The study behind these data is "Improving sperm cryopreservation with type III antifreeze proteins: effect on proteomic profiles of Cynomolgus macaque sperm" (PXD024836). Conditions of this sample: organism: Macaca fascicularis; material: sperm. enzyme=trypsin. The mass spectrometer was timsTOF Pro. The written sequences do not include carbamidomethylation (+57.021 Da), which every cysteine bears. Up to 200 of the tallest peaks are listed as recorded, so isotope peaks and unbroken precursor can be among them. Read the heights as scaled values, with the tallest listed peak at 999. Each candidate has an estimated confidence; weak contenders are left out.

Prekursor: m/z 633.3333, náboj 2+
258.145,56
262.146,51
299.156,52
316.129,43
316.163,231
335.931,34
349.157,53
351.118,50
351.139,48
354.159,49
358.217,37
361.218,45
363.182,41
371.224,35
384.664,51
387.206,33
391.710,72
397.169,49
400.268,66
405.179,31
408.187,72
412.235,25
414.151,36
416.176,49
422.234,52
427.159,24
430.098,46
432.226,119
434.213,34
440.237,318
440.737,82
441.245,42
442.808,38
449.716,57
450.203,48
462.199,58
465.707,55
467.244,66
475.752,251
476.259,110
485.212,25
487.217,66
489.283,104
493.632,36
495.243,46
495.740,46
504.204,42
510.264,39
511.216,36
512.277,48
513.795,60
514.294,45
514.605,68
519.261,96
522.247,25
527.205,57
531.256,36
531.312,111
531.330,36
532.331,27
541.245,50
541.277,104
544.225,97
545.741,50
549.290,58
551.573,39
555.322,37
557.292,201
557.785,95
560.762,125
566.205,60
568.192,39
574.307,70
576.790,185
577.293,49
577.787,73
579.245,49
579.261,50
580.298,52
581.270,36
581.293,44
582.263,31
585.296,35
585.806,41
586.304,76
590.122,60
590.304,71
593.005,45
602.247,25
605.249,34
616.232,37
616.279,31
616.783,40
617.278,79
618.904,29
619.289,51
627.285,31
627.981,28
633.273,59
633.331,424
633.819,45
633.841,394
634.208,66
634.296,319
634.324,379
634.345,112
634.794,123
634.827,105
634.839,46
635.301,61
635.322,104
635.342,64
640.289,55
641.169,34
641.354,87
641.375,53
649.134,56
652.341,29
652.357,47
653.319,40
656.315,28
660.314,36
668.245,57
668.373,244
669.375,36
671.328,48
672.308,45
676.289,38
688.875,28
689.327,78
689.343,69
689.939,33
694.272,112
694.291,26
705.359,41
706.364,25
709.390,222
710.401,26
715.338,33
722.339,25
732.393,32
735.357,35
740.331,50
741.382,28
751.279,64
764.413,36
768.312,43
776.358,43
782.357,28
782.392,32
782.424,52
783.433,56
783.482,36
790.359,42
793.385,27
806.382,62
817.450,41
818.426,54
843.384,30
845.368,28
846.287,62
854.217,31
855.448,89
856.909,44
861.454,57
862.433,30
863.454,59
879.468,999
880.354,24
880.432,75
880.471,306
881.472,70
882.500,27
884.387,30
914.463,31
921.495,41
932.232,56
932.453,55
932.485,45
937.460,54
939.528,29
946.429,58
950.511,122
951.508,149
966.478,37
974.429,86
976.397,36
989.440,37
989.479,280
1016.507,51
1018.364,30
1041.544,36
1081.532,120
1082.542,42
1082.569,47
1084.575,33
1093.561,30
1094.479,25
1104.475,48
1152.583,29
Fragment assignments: 262.146: y2, 316.163: b3, 349.157: int. PNH, 361.218: y3, 387.206: b4, 391.710: y7++, 440.237: y8++, 440.737: y8++ 13C, 467.244: y9-NH3++, 475.752: y9++, 519.261: int. PNHAV, 531.312: y5, 541.277: y10++, 576.790: y11++, 577.293: y11++ 13C, 581.270: b6-NH3, 633.331: p++, 668.373: y6, 669.375: y6 13C, 735.357: b7, 764.413: y7-H2O, 782.424: y7, 806.382: b8, 861.454: y8-H2O, 862.433: y8-NH3, 879.468: y8, 880.471: y8 13C, 881.472: y8 13C2, 932.485: y9-H2O, 950.511: y9, 1081.532: y10, 1082.542: y10 13C, 1152.583: y11
Peptide: LAMAPNHAVVSR - 99%
Molecular formula: C54H92N18O15S
Monoisotopic mass: 1264.6710 Da
Matched intensity: 31%
Precursor neutral mass: 1264.652 Da
Termini: one end was not made by the enzyme
Order taken from the database: S11-R12